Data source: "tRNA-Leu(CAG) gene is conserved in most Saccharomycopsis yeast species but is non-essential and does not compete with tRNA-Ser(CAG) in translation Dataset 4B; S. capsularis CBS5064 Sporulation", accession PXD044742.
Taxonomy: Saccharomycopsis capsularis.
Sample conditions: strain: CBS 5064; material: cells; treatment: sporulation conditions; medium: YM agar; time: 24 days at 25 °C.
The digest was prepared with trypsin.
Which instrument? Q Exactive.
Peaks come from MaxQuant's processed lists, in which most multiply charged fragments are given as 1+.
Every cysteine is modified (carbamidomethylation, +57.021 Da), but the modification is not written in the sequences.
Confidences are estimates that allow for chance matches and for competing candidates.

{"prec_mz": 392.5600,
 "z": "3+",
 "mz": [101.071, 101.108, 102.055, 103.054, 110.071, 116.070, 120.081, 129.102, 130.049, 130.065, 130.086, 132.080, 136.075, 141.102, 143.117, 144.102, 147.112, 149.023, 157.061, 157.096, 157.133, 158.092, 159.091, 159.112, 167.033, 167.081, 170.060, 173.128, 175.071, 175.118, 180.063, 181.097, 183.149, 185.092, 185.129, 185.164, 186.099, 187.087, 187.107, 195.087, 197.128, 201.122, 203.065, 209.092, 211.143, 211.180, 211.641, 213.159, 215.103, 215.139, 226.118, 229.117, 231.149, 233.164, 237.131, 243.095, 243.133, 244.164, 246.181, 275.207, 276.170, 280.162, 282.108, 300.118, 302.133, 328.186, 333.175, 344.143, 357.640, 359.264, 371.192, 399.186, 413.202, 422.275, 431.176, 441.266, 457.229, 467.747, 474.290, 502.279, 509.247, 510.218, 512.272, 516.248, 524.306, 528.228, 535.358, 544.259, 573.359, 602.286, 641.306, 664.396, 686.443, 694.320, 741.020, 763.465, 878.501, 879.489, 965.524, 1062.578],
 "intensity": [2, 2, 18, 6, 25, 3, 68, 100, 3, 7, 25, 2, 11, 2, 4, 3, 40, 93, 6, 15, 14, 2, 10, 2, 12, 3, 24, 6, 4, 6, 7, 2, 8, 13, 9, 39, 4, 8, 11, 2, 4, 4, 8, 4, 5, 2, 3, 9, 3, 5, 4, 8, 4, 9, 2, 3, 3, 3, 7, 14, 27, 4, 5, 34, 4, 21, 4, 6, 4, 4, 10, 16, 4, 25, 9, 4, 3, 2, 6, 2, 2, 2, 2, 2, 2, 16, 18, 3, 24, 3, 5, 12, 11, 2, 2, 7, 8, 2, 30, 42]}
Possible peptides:
1. LPSDVEIFKK [99%]
Chemical formula: C55H90N12O16
Calculated monoisotopic mass: 1174.6598 Da
Mass error: -1.4 ppm
Intensity explained: 48%
Protein: Translation initiation factor eIF5 (DASC09_029790, A0AAV5QMI5)
Residues: 252-261
Observed mass: 1174.658 Da
Fragment annotation:
imm K: 101.108
imm E: 102.055
imm F: 120.081
y1-H2O: 129.102
y1-NH3: 130.086
y1: 147.112
a2: 183.149
b2: 211.143
y3++: 211.641
y2: 275.207
b3-H2O: 280.162
internal PSD-H2O: 282.108
internal PSD: 300.118
internal SDV: 302.133
internal DVE: 344.143
internal PSDV: 399.186
b4: 413.202
y3: 422.275
internal SDVE: 431.176
internal DVEI: 457.229
b5: 512.272
internal PSDVE: 528.228
y4: 535.358
b6: 641.306
y5: 664.396
y6: 763.465
y7: 878.501
y8: 965.524
y9: 1062.578